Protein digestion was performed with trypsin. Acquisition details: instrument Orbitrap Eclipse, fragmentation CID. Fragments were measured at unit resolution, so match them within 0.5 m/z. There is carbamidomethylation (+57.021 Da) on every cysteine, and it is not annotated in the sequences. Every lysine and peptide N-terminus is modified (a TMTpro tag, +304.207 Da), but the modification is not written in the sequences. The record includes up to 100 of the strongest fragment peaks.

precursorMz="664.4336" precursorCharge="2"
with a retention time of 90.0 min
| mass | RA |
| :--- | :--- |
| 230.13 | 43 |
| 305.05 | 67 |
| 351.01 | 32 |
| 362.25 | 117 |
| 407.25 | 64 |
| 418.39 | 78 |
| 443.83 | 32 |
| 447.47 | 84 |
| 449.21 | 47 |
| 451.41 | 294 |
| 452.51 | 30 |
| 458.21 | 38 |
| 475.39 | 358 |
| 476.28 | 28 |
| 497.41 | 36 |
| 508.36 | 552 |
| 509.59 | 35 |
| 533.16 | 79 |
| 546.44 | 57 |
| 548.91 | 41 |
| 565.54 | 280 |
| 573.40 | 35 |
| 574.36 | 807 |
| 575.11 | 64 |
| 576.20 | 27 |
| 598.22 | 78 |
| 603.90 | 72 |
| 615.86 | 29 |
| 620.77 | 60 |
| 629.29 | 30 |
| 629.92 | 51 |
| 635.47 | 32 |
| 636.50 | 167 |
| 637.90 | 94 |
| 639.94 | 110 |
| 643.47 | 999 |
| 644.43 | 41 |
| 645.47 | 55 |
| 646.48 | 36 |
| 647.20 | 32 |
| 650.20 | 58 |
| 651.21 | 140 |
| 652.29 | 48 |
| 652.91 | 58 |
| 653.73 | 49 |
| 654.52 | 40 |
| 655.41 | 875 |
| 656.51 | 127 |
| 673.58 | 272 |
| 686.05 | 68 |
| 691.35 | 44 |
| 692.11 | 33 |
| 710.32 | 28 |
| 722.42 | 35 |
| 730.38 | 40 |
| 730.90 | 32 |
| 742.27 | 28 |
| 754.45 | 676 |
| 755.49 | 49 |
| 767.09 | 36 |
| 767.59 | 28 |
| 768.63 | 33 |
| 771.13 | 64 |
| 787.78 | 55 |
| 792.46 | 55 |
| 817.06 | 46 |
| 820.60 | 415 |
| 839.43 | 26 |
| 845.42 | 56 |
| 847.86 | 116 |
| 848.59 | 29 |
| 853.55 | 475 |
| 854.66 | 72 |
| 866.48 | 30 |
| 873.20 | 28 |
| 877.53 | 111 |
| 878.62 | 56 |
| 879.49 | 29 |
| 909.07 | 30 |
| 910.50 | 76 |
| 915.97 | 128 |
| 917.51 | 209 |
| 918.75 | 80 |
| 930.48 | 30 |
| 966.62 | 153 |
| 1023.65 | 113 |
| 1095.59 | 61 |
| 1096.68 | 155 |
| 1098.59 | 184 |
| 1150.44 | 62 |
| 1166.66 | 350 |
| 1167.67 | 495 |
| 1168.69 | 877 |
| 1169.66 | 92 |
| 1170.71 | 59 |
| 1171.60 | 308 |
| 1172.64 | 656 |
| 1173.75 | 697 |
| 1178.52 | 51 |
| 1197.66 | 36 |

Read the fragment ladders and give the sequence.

Precursor (2+) at m/z 664.4336: neutral mass 1326.853 Da.

y ions, from the C-terminus, starting at water plus a proton (19.018):
y1 451.41: +432.39 = K(+304.21)
y2 508.36: +56.95 = G
y4 754.45: +246.09 = a gap that could be D + M, or F + V, or M(+15.99) + V
y5 853.55: +99.10 = V
y6 966.62: +113.07 = L/I
The whole peptide (MH+) lies 361.24 above the last y ion, matching G with the terminal +304.21

With a proton (1.007) as the starting point, the b ladder from the N-terminus reads:
b1 362.25: +361.24 = G with the terminal +304.21
b2 475.39: +113.14 = L/I
b3 574.36: +98.97 = V
b4 673.58: +99.22 = V
b5 820.60: +147.02 = F
b6 877.53: +56.93 = G
The gap from the last b ion to the whole peptide (MH+, less water) is 432.32, which corresponds to K(+304.21)

Matched to GLVVFGK, 1326.852 Da calc. The mass differences alone cannot distinguish L from I.

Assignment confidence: 99%
Ion assignments:
451.41: y1
508.36: y2
754.45: y4
853.55: y5
966.62: y6
362.25: b1
475.39: b2
574.36: b3
673.58: b4
820.60: b5
877.53: b6
447.47: a2
546.44: a3
645.47: a4
452.51: y1 13C
476.28: b2 13C
755.49: y4 13C
854.66: y5 13C
878.62: b6 13C